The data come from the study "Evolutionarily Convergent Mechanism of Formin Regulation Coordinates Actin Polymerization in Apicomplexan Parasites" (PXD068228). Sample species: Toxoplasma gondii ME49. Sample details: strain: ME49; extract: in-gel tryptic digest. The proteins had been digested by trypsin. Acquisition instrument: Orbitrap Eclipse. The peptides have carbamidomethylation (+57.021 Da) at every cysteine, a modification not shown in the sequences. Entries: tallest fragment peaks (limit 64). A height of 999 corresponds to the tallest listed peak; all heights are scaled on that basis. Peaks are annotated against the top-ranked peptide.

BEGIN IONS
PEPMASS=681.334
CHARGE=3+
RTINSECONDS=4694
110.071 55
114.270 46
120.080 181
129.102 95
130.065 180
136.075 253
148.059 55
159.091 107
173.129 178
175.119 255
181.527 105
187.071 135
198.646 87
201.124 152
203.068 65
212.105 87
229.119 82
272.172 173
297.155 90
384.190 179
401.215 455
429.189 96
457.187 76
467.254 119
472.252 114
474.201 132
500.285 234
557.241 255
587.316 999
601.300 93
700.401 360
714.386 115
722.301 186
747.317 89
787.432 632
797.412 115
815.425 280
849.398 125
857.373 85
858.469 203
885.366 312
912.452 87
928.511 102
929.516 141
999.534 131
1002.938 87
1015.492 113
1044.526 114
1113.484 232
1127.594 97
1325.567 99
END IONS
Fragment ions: y1 at 175.119, y3 at 401.215, y4 at 500.285, y5 at 587.316, y6 at 700.401, y7 at 787.432, y8 at 858.469, y10 at 1044.526, b2 at 203.068, b6 at 722.301, b7 at 885.366, b9 at 1113.484, b9²⁺ at 557.241, y3-NH3 at 384.190, b12-NH3 at 1325.567, a7 at 857.373, internal SL-CO at 173.129, internal DA at 187.071, internal SL at 201.124, internal LD at 229.119, imm(F) at 120.080, imm(Y) at 136.075
Plausible peptides:
- SDEKDFYLDAASLSVPER (prob. 90%)
Elemental formula: C89H136N22O33
Calculated monoisotopic mass: 2040.9640 Da
Share of listed intensity explained: 64%
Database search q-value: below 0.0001
Species: Toxoplasma gondii